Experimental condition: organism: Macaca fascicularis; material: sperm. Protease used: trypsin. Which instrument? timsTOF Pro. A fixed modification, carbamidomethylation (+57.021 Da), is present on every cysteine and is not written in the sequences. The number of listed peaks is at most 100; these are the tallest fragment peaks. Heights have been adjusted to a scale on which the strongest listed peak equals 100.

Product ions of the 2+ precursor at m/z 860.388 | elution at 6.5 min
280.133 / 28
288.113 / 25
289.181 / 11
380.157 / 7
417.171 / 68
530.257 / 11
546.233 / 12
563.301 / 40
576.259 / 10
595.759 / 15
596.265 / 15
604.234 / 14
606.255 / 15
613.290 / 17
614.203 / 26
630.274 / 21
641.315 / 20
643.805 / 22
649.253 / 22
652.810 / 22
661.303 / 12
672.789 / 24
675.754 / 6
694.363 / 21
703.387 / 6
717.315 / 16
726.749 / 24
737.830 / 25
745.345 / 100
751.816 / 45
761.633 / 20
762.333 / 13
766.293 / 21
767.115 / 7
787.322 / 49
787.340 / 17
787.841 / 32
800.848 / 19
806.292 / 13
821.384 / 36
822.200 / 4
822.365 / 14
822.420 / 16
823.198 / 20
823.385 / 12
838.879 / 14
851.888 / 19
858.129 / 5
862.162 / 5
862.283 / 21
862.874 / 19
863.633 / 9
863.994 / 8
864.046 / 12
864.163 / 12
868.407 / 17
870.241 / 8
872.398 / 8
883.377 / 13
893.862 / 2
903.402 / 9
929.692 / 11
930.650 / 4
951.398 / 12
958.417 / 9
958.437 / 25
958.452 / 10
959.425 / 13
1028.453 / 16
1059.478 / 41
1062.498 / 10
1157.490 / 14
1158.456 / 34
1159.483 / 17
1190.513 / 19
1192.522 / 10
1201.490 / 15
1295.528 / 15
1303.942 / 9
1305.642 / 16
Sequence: TEWIMTHEEHHAAK
Reliability: confident
Mods: none; Calculated mass: 1718.7835 Da; Explained intensity: 36%; Bond coverage: 11 of 13; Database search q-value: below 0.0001; Observed mass: 1718.761 Da; Order taken from the database: T1-E2
What each peak is: 745.345 = y(12) 2+, 417.171 = b(3), 751.816 = b(12) 2+, 1059.478 = y(9), 563.301 = y(5), 821.384 = y(7), 643.805 = y(11)-NH3 2+, 851.888 = prec-NH3 2+, 1190.513 = y(10), 787.340 = b(13) 2+, 1028.453 = b(8), 596.265 = y(10) 2+ isotope, 595.759 = y(10) 2+, 1157.490 = b(9), 762.333 = b(6), 661.303 = b(5), 530.257 = b(4), 289.181 = y(3), 958.452 = y(8)